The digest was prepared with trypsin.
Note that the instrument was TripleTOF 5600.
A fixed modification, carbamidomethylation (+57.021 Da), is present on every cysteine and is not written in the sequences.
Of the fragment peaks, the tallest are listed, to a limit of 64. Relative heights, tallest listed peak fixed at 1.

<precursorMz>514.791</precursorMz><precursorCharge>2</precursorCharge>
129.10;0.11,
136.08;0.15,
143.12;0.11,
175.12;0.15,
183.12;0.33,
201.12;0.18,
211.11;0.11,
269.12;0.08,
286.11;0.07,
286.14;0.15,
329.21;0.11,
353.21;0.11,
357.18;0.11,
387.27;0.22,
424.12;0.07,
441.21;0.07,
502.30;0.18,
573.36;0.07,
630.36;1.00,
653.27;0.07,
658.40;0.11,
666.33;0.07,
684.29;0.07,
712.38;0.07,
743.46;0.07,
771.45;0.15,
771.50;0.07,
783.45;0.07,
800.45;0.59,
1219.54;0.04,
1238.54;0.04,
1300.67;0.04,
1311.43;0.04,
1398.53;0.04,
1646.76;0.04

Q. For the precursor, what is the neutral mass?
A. Taking the proton mass 1.00728 off the m/z and then multiplying by 2 gives 1027.567 Da.

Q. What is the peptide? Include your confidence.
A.
* EVGLGADLVR [secure]

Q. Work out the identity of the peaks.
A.
- y3, 387.27
- y4, 502.30
- y6, 630.36
- y7, 743.46
- y8, 800.45
- b3, 286.14
- y8-NH3, 783.45
- b2-H2O, 211.11
- a2, 201.12
- LGAD internal, 357.18